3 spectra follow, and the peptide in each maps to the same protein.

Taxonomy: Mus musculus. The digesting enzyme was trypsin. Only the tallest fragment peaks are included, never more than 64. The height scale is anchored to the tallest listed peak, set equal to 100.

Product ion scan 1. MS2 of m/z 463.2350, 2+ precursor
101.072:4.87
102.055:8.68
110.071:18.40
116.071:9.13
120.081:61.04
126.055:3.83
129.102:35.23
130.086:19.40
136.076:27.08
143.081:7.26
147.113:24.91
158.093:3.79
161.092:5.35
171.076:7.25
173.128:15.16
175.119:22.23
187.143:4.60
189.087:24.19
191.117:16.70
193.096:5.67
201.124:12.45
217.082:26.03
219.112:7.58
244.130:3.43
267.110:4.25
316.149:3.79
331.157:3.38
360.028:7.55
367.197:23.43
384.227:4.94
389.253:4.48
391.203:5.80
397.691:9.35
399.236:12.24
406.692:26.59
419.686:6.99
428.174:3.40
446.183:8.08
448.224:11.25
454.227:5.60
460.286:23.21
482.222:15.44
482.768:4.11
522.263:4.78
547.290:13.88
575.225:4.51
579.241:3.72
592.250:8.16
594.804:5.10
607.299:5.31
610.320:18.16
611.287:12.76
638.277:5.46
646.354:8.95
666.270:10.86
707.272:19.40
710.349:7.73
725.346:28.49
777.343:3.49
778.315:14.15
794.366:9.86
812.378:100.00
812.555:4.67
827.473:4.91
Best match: ISDKDGYK
Certainty: very high, 99%
What each peak is:
812.38  y7
129.10  y1-18
725.35  y6
136.08  immonium Y
406.69  y7^2
147.11  y1
367.20  y3
130.09  y1-17
610.32  y5
482.22  y4
173.13  a2
201.12  b2
794.37  y7-18
397.69  y7-18^2
454.23  parent-18^2
316.15  b3

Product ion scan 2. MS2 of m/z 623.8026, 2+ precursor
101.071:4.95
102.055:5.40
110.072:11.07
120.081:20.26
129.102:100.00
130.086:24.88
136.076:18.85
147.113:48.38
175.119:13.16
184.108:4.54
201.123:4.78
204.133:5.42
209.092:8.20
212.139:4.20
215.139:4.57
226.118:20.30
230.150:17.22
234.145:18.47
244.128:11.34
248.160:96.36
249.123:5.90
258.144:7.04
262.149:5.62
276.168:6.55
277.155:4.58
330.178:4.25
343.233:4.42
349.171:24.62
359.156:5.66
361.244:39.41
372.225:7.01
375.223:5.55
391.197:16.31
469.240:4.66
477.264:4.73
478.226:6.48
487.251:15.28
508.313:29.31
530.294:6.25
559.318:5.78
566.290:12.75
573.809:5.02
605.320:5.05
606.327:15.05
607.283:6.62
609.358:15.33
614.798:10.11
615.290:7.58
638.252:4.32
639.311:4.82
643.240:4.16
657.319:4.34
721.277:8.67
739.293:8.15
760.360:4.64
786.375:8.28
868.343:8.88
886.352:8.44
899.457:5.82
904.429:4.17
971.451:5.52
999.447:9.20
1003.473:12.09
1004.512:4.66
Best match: DKKDC[Trioxidation]TFITK
Certainty: high, 90%
What each peak is:
129.10  y1-18
248.16  y2
147.11  y1
361.24  y3
508.31  y4
130.09  y1-17
226.12  b2-18
120.08  immonium F
230.15  y2-18
609.36  y5
487.25  b4
566.29  y9^2
1003.47  y8
244.13  b2
614.80  parent-18^2
999.45  b8
868.34  b7-18
721.28  b6-18
886.35  b7
739.29  b6
615.29  parent-17^2
372.23  b3
249.12  int TF
971.45  a8
469.24  b4-18
760.36  y6
215.14  int IT
343.23  y3-18
638.25  b5

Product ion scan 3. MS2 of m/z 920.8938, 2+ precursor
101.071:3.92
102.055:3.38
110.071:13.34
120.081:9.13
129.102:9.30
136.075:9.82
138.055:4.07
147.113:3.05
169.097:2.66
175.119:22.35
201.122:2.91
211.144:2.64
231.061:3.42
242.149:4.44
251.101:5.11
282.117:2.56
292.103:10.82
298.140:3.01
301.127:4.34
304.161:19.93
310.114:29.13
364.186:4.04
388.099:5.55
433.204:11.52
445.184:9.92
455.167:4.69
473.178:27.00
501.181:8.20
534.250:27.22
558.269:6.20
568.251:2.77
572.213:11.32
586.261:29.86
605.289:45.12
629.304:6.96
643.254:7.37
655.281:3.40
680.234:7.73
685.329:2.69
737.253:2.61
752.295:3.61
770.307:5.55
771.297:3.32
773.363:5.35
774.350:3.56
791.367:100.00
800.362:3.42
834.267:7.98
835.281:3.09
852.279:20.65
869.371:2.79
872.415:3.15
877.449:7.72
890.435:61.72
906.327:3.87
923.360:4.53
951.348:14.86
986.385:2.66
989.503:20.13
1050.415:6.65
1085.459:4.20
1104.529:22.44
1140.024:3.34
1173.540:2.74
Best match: GDHYLC[Trioxidation]DVVWATEER
Certainty: high, 90%
What each peak is:
791.37  y6
890.44  y7
605.29  y5
586.26  b5
310.11  b3
534.25  y4
473.18  b4
1104.53  y9
175.12  y1
852.28  b7
989.50  y8
304.16  y2
951.35  b8
110.07  immonium H
433.20  y3
292.10  b3-18
445.18  a4
136.08  immonium Y
834.27  b7-18
1050.42  b9
558.27  a5
773.36  y6-18
455.17  b4-18
923.36  a8
301.13  int HY
102.06  immonium E
568.25  b5-18
737.25  b6
282.12  a3

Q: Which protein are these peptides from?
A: Dipeptidyl peptidase 4 (Dpp4, P28843).

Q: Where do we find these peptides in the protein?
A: GDHYLCDVVWATEER (290-304), ISDKDGYK (369-376), DKKDCTFITK (384-393).

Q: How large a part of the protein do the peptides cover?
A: 4%, that is 33 of 760 residues.